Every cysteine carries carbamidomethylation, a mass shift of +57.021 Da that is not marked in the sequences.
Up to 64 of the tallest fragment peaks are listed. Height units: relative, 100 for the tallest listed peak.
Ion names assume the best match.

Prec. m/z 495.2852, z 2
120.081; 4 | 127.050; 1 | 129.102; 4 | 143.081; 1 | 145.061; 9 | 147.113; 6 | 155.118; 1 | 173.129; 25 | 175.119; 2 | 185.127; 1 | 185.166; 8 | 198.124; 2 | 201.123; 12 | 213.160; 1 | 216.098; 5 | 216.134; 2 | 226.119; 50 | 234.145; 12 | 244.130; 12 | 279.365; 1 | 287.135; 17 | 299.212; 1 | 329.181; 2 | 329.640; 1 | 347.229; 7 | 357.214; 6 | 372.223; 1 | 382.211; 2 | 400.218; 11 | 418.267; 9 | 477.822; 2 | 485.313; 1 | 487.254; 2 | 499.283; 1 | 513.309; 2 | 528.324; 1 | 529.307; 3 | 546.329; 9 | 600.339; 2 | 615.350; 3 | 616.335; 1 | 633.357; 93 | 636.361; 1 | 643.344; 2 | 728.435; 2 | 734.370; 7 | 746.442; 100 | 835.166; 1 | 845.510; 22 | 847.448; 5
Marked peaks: y1 = 147.113; y2 = 234.145; y3 = 347.229; y4 = 418.267; y5 = 546.329; y6 = 633.357; y7 = 746.442; y8 = 845.510; b1 = 145.061; b2 = 244.130; b3 = 357.214; b6 = 643.344; y1-H2O = 129.102; y4-NH3++ = 201.123; y6-H2O = 615.350; y6-NH3 = 616.335; y7-H2O = 728.435; b2-H2O = 226.119; a2 = 216.134; internal AL = 185.127; internal VI-CO = 185.166; internal VI = 213.160; internal SQ = 216.098; internal SQA = 287.135; internal ISQ = 329.181; internal ISQA = 400.218
Call: (+43.01)-TVISQALSK [strong]
Modifications: carbamylation on the N-terminus; Molecular formula: C42H76N12O15; Error: +0.5 ppm; Intensity explained: 85%; Protein match: H(+)-transporting two-sector ATPase (LOC113496116, A0A7E5VRS4); Protein positions: 257-265; Neutral mass: 988.556 Da

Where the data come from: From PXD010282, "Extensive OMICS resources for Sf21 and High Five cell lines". The study's record names Spodoptera frugiperda and Trichoplusia ni. Sample details: strain: High Five; material: cells; extract: tryptic peptides, high pH reversed-phase prefractionated; method: MaxQuant Andromeda peak list, HCD FTMS. Protein digestion was performed with trypsin. Fragment peaks have been charge-reduced to 1+ wherever their charge could be determined.